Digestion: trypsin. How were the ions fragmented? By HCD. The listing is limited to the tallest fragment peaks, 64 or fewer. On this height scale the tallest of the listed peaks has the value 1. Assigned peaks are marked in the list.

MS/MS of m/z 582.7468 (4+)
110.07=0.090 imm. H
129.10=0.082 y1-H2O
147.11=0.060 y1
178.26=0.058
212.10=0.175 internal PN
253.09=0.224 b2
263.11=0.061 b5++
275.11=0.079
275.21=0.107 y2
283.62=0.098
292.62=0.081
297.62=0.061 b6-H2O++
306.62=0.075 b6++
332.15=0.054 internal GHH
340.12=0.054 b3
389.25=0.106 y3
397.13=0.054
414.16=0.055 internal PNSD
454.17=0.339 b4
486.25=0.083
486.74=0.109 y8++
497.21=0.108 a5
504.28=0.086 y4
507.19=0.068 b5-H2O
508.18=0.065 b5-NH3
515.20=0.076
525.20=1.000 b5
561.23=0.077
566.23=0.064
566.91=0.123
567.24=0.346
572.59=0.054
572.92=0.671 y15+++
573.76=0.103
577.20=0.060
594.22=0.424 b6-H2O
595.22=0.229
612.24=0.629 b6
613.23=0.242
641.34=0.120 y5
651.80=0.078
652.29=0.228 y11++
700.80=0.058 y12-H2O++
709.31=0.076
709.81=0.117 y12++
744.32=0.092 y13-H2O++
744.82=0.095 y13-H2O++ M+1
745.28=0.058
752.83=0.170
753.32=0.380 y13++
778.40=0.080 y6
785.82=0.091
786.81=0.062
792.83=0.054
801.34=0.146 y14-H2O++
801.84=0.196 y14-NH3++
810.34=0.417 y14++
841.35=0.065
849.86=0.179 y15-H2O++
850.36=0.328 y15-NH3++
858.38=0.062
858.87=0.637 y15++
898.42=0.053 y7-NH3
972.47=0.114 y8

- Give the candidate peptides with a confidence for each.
  HDSNASPNSDSEDGHHHN(+0.98)NKK
P(correct): 90%
Close rivals: HDSNASPNSDSEDGHHHNN(+0.98)KK, 10%

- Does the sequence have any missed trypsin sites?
  1 skipped, after K20.

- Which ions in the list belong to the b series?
  b2, b3, b4, b5 and b6.